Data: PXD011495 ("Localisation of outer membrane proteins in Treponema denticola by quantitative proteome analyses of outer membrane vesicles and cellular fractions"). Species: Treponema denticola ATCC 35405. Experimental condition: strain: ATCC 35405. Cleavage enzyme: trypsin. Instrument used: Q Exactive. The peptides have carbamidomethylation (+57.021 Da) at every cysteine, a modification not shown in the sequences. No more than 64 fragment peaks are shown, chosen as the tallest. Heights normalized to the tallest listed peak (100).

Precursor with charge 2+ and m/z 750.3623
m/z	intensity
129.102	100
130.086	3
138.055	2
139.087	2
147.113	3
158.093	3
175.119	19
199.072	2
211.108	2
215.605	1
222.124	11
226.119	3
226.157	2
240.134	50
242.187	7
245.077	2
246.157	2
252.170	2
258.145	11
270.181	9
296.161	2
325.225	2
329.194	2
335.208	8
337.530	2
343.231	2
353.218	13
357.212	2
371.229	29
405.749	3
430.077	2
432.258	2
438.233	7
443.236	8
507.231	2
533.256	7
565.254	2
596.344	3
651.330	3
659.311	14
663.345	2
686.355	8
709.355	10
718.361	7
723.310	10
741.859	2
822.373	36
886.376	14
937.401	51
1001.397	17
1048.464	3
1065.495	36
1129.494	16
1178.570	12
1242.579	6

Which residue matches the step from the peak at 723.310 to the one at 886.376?
It works out to 163.066, which fits tyrosine (Y) (residue mass 163.063).

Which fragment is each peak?
175.119	y1
246.157	y2
507.231	y4
723.310	y6
886.376	y7
1001.397	y8
1129.494	y9
565.254	y9++
1242.579	y10
258.145	b2
371.229	b3
158.093	y1-NH3
329.194	y3-CH4SO
443.236	y4-CH4SO
659.311	y6-CH4SO
822.373	y7-CH4SO
937.401	y8-CH4SO
1065.495	y9-CH4SO
533.256	y9-CH4SO++
240.134	b2-H2O
353.218	b3-H2O
596.344	b5-H2O
343.231	a3
718.361	precursor-CH4SO++
357.212	int IKD

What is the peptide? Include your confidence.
{"EKIKDYSENM(ox)AR": 0.99}

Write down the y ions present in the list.
y1, y2, y4, y6, y7, y8, y9 and y10.